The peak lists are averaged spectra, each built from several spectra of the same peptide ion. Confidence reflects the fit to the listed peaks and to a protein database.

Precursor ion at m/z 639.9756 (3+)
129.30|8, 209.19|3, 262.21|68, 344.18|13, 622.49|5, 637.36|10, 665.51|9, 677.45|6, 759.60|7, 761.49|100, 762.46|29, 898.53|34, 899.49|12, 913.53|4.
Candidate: M[+15.9949]PVGSTNFAVHPISSDSR (0.90)
Chemical formula: C81H128N24O28S; Share of listed intensity explained: 88%; Order not shown by the fragments: M1-V3, S5-T6, N7-V10, P12-D16, S17-R18
Matched peaks: 262.21 (y2+), 344.18 (b3+), 665.51 (y12++), 759.60 (y14++), 761.49 (y7+), 762.46 (y7+ iso1), 898.53 (y8+), 899.49 (y8+ iso1)

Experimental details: The specimen is from Zea mays. Ion dissociation was performed by HCD. Fragment tolerance: 0.5 m/z.